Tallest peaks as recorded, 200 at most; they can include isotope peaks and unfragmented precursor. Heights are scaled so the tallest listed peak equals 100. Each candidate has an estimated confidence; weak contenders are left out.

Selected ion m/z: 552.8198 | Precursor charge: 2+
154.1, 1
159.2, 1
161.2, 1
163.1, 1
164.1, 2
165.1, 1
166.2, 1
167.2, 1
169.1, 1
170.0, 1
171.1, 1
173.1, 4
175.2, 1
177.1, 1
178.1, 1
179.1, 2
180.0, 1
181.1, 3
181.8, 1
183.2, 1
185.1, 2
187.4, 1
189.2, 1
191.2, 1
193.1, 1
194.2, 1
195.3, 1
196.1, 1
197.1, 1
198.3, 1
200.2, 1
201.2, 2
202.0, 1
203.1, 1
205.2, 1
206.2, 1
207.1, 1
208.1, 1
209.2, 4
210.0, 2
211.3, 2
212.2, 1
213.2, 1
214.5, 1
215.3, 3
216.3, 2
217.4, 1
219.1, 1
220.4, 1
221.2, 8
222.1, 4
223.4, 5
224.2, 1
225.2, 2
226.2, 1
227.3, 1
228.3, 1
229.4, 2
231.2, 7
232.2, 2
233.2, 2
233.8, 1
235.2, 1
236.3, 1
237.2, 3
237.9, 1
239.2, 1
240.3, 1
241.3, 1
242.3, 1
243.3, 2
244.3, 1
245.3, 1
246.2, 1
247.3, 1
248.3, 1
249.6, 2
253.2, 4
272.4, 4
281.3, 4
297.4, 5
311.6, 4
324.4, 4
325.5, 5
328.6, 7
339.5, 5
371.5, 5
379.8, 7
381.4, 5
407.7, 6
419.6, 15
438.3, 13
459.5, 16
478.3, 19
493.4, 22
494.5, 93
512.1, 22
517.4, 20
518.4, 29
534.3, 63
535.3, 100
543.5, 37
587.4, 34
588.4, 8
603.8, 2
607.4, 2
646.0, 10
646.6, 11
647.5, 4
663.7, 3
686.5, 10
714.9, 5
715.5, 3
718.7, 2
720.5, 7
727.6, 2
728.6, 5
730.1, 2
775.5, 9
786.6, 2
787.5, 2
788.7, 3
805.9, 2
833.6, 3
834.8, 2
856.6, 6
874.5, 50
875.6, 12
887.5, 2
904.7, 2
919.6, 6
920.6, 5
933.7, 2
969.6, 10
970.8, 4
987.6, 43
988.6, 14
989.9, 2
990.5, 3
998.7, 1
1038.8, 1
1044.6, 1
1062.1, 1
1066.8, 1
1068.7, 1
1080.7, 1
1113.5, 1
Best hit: SLAFVQEVIV (confidence 99%)
Modified residues: none
Chemical formula: C52H85N11O15
Calculated mass: 1103.6227 Da
Precursor error: +2.2 ppm
Intensity explained: 35%
Bonds covered: 8 of 9
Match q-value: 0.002
From protein: ABC transporter (sll0759, Q55619)
Location: 259-268
Organism: Synechocystis sp.
Precursor neutral mass: 1103.625 Da
Interpreted peaks: 231.2 = y2 | 459.5 = y4 | 587.4 = y5 | 686.5 = y6 | 833.6 = y7 | 201.2 = b2 | 272.4 = b3 | 518.4 = b5 | 646.6 = b6 | 775.5 = b7 | 874.5 = b8 | 987.6 = b9 | 856.6 = b8-H2O | 969.6 = b9-H2O | 173.1 = a2 | 543.5 = precursor-H2O^2 | 588.4 = y5 13C | 647.5 = b6 13C | 875.6 = b8 13C | 970.8 = b9-H2O 13C | 988.6 = b9 13C

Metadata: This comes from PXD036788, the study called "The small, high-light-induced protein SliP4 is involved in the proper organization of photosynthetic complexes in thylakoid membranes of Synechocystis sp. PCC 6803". The sample analysed here came from Synechocystis sp. PCC 6803. Protease for the digest: trypsin. The peptides were measured on LTQ Orbitrap Velos. MS2 resolution: low (0.5 m/z tolerance).